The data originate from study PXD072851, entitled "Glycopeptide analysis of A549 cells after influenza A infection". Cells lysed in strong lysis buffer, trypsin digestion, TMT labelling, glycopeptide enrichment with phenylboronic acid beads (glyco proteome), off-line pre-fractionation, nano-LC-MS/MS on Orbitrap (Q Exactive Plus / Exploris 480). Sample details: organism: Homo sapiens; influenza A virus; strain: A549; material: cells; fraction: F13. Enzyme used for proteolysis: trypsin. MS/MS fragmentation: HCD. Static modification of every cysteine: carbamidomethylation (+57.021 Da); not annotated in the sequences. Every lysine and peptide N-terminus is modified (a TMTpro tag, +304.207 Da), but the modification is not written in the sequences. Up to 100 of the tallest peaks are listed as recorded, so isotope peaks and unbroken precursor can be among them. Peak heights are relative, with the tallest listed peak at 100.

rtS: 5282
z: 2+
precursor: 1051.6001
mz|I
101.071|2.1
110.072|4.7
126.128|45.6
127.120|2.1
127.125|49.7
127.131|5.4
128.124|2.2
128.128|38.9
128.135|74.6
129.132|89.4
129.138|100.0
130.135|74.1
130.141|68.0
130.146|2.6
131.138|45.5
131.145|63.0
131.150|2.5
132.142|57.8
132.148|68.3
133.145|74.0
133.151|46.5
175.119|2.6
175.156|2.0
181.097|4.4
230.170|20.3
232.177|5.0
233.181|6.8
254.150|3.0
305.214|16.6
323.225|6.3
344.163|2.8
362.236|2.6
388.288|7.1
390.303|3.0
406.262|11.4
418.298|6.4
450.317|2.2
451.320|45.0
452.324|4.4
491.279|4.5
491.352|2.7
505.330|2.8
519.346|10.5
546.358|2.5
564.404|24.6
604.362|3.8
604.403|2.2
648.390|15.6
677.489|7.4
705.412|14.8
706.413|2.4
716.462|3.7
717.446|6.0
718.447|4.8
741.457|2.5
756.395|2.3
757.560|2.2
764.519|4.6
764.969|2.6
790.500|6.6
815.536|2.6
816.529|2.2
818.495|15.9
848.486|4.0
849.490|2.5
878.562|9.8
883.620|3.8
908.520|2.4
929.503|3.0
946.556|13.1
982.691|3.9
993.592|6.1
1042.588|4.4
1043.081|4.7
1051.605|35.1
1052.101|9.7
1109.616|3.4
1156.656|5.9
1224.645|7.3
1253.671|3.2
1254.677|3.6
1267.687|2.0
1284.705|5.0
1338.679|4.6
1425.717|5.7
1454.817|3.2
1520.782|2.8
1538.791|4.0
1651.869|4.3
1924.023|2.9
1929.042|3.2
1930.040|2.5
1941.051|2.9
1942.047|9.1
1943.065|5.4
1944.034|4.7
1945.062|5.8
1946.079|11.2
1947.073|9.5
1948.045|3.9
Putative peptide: TLEGIQYDNSILK
Chance of being right: 0.99
Modified residues: only the fixed ones
Chemical formula: C82[13C]14H158N18[15N]4O29
Monoisotopic mass: 2101.1916 Da
Bonds covered: 12 of 12
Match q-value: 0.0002
Protein: Isoform 4 of Inhibitor of nuclear factor kappa-B kinase-interacting protein (IKBIP, Q70UQ0-4)
Species: Homo sapiens
Order not fixed by the main ion series: none
Assignments:
129.138  tag reporter
129.132  tag reporter
128.135  tag reporter
130.135  tag reporter
133.145  tag reporter
132.148  tag reporter
130.141  tag reporter
131.145  tag reporter
132.142  tag reporter
127.125  tag reporter
133.151  tag reporter
126.128  tag reporter
131.138  tag reporter
451.320  y1
128.128  tag reporter
1051.605  p 2+
564.404  y2
305.214  whole tag
818.495  b5
648.390  b3
705.412  b4
946.556  b6
406.262  b1
519.346  b2
878.562  y5
1052.101  p 2+ isotope
677.489  y3
1224.645  b8
790.500  a5
993.592  y6
1156.656  y7
1425.717  b10
127.131  tag reporter
1284.705  y8
1043.081  p-H2O 2+ isotope
764.519  y4
1338.679  b9
1042.588  p-H2O 2+
452.324  y1 isotope
1651.869  b12
1538.791  b11
1109.616  b7
1454.817  y10
1520.782  b11-H2O
491.352  a2
130.146  tag reporter
131.150  tag reporter
706.413  b4 isotope
128.124  tag reporter
101.071  Q immonium
127.120  tag reporter
1267.687  y8-NH3